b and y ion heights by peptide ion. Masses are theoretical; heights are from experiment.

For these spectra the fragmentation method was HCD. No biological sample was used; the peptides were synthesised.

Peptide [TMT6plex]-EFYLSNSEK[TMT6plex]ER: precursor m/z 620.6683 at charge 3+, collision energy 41
175.12 = 73 [y1+]
304.16 = 4 [y2+]
331.21 = 38 [y3++]
359.21 = 62 [b1+]
439.25 = 3 [y5++]
496.27 = 4 [y6++]
506.28 = 76 [b2+]
539.79 = 9 [y7++]
596.33 = 13 [y8++]
661.42 = 4 [y3+]
669.34 = 100 [b3+]
677.86 = 19 [y9++]
751.40 = 39 [y10++]
778.92 = 8 [b9++]
782.43 = 37 [b4+]
843.44 = 30 [b10++]
869.46 = 20 [b5+]
877.49 = 6 [y5+]
983.50 = 8 [b6+]
991.54 = 9 [y6+]
1070.54 = 4 [b7+]
1078.57 = 26 [y7+]
1191.65 = 23 [y8+]
1199.58 = 13 [b8+]
1354.72 = 13 [y9+]
1501.78 = 4 [y10+]

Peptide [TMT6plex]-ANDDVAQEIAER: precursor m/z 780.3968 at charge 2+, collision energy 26
175.12 = 86 [y1+]
301.21 = 29 [b1+]
488.28 = 43 [y4+]
530.28 = 100 [b3+]
645.30 = 100 [b4+]
744.37 = 29 [b5+]
745.38 = 14 [y6+]
815.41 = 14 [b6+]
816.42 = 14 [y7+]
915.49 = 57 [y8+]
1030.52 = 57 [y9+]
1072.51 = 29 [b8+]
1185.59 = 14 [b9+]
1259.59 = 14 [y11+]
1385.67 = 29 [b11+]

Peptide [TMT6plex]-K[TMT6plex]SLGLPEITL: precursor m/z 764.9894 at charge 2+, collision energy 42
132.10 = 5 [y1+]
233.15 = 20 [y2+]
346.23 = 1 [y3+]
479.33 = 91 [b5++]
527.85 = 17 [b6++]
572.33 = 2 [y5+]
587.43 = 18 [b1+]
592.38 = 100 [b7++]
648.92 = 7 [b8++]
674.46 = 10 [b2+]
699.44 = 1 [b9++]
787.54 = 11 [b3+]
844.57 = 44 [b4+]
957.65 = 31 [b5+]
1183.75 = 12 [b7+]

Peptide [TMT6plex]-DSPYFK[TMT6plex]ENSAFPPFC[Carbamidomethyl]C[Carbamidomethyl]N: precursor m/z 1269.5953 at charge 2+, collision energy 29
293.09 = 3 [y2+]
345.20 = 10 [b1+]
432.23 = 5 [b2+]
453.12 = 4 [y3+]
692.35 = 3 [b4+]
697.24 = 8 [y5+]
720.38 = 2 [b8++]
763.90 = 4 [b9++]
794.30 = 100 [y6+]
799.42 = 13 [b10++]
839.41 = 2 [b5+]
872.95 = 32 [b11++]
921.48 = 7 [b12++]
941.36 = 7 [y7+]
1043.54 = 5 [b14++]
1123.55 = 3 [b15++]
1196.67 = 4 [b6+]
1203.57 = 2 [b16++]
1325.71 = 3 [b7+]
1439.76 = 3 [b8+]
1526.79 = 3 [b9+]
1597.83 = 9 [b10+]
1744.89 = 20 [b11+]

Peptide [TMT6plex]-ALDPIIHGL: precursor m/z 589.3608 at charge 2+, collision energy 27
301.21 = 2 [b1+]
326.18 = 100 [y3+]
414.29 = 2 [b2+]
439.27 = 14 [y4+]
495.30 = 95 [b7++]
523.81 = 47 [b8++]
529.32 = 79 [b3+]
626.37 = 4 [b4+]
649.40 = 31 [y6+]
739.46 = 23 [b5+]
852.54 = 51 [b6+]

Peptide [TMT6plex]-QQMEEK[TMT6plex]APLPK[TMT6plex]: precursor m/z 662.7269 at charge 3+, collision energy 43
237.17 = 1 [y2++]
358.23 = 25 [b1+]
376.28 = 15 [y1+]
473.33 = 100 [y2+]
486.29 = 19 [b2+]
556.38 = 3 [y6++]
586.41 = 4 [y3+]
616.84 = 16 [b6++]
617.33 = 17 [b3+]
620.91 = 2 [y7++]
652.36 = 11 [b7++]
683.47 = 17 [y4+]
685.43 = 1 [y8++]
700.88 = 3 [b8++]
746.37 = 11 [b4+]
750.95 = 1 [y9++]
754.50 = 5 [y5+]
757.43 = 3 [b9++]
814.98 = 1 [y10++]
875.41 = 11 [b5+]
1232.67 = 2 [b6+]

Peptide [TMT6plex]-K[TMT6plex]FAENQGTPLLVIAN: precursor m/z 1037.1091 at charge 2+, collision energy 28
133.06 = 1 [y1+]
204.10 = 2 [y2+]
317.18 = 2 [y3+]
416.25 = 2 [y4+]
529.33 = 1 [y5+]
587.43 = 1 [b1+]
667.88 = 24 [b8++]
716.40 = 1 [b9++]
739.47 = 5 [y7+]
772.95 = 41 [b10++]
829.49 = 78 [b11++]
879.02 = 100 [b12++]
934.58 = 2 [b4+]
935.56 = 36 [b13++]
971.08 = 16 [b14++]
1048.62 = 1 [b5+]
1176.68 = 2 [b6+]
1233.70 = 2 [b7+]
1334.75 = 12 [b8+]
1544.88 = 1 [b10+]
1657.97 = 1 [b11+]

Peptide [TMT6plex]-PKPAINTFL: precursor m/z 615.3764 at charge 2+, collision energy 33
132.10 = 7 [y1+]
279.17 = 29 [y2+]
312.21 = 24 [b4++]
368.75 = 17 [b5++]
380.22 = 3 [y3+]
425.77 = 29 [b6++]
455.32 = 100 [b2+]
476.29 = 48 [b7++]
623.41 = 35 [b4+]
736.49 = 38 [b5+]
775.43 = 10 [y7+]
850.53 = 18 [b6+]
951.58 = 11 [b7+]
1098.65 = 3 [b8+]

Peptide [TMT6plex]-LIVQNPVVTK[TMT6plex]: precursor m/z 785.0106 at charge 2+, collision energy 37
343.25 = 100 [b1+]
376.28 = 35 [y1+]
456.34 = 94 [b2+]
477.32 = 54 [y2+]
555.41 = 54 [b3+]
576.39 = 39 [y3+]
675.46 = 7 [y4+]
683.47 = 44 [b4+]
772.51 = 69 [y5+]
797.51 = 44 [b5+]
886.56 = 19 [y6+]
894.56 = 5 [b6+]
993.63 = 10 [b7+]
1014.61 = 11 [y7+]
1092.70 = 6 [b8+]
1113.68 = 11 [y8+]
1193.75 = 2 [b9+]
1226.77 = 6 [y9+]